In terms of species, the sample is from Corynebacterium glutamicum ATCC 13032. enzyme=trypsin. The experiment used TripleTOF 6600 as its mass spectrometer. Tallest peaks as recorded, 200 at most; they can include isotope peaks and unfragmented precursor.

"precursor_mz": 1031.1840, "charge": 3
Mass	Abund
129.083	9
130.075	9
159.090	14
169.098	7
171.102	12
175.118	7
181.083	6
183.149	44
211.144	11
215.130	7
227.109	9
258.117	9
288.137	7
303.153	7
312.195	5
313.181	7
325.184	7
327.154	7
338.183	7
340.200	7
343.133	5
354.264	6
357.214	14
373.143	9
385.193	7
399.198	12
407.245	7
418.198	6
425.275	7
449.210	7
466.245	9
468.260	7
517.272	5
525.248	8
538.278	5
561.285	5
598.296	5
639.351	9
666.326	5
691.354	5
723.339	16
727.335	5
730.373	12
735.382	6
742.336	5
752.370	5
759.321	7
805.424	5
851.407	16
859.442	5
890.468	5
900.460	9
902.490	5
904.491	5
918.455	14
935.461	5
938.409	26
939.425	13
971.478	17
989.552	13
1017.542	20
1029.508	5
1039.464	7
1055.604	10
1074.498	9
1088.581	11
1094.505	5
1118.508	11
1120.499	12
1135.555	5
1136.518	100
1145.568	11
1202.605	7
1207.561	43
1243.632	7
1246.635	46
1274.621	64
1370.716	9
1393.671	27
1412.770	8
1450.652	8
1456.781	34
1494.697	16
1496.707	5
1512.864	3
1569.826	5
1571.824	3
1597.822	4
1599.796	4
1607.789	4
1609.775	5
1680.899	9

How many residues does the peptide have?
Residue count: 28.

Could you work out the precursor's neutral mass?
In daltons, 3090.530, from (m/z − 1.00728) × 3.

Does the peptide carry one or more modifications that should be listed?
Nope.

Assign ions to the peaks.
175.118 (y1 +R) | 338.183 (y2 +Y) | 466.245 (y3 +Q) | 666.326 (y5 +AE) | 723.339 (y6 +G) | 851.407 (y7 +Q) | 1039.464 (y9 +TS) | 1136.518 (y10 +P) | 1207.561 (y11 +A) | 1393.671 (y12 +W) | 1494.697 (y13 +T) | 1607.789 (y14 +I) | 918.455 (b8) | 1017.542 (b9 +V) | 1088.581 (b10 +A) | 1274.621 (b12 +GE) | 449.210 (y3-NH3) | 1118.508 (y10-H2O) | 1029.508 (y19-NH3++) | 340.200 (b3-NH3) | 900.460 (b8-H2O) | 1680.899 (b16-H2O) | 890.468 (a8) | 1246.635 (a12) | 169.098 (internal-AP) | 183.149 (internal-PI-CO) | 211.144 (internal-PI) | 288.137 (internal-TW) | 425.275 (internal-PIIT) | 159.090 (W immonium)

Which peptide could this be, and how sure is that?
TVRFPETSVAGEPIITWAPTSQGAEQYR, 0.99

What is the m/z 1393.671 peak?
Ion: y12. m/z: 1393.671. Corresponds to the last 12 residues (WAPTSQGAEQYR), charge 1+.

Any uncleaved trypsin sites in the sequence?
1 left uncut: after R3.

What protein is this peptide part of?
ATPases involved in chromosome partitioning (Cgl1421, Q8NQL3), residues 222 to 249.